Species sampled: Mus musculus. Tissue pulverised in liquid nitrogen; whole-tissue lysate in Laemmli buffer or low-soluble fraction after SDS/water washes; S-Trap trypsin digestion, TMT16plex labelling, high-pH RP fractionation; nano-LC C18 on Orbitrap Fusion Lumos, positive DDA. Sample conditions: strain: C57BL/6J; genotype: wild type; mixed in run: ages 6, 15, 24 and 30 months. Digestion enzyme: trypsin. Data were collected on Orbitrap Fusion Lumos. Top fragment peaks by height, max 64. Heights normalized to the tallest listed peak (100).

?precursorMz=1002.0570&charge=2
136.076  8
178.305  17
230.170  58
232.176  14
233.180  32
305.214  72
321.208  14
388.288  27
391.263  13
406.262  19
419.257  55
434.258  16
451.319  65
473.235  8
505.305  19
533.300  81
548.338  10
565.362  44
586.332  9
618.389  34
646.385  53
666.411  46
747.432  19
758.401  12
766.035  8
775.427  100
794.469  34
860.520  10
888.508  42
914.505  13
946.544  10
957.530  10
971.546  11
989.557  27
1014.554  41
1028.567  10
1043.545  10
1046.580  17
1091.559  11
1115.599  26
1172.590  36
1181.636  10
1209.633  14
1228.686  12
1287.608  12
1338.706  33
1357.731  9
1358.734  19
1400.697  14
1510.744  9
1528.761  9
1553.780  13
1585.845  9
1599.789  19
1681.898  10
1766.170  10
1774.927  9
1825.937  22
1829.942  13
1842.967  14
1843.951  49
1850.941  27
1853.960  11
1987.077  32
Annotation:
mz,ion
451.319,y1 +K(+304.21)
565.362,y2 +N
666.411,y3 +T
794.469,y4 +Q
957.530,y5 +Y
1014.554,y6 +G
1115.599,y7 +T
1228.686,y8 +L
1357.731,y9 +E
419.257,b1 +(+304.21)-N
533.300,b2 +N
646.385,b3 +L
775.427,b4 +E
888.508,b5 +L
989.557,b6 +T
1046.580,b7 +G
1209.633,b8 +Y
548.338,y2-NH3
758.401,b4-NH3
971.546,b6-H2O
1028.567,b7-H2O
391.263,a1
505.305,a2
618.389,a3
747.432,a4
860.520,a5
136.076,imm Y
305.214,whole tag
Matches:
#1 (+304.21)-NNLELTGYQTNK(+304.21) (99%)
Modifications: a TMTpro tag on the N-terminus and a TMTpro tag on K12
Formula: C75[13C]14H145N19[15N]4O28
Calculated mass: 2002.0980 Da
Bond coverage: 11 of 11
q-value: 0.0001
From protein: Cystatin-A (Csta, P56567)
Location: 77-88
Observed mass: 2002.099 Da
Order taken from the database: none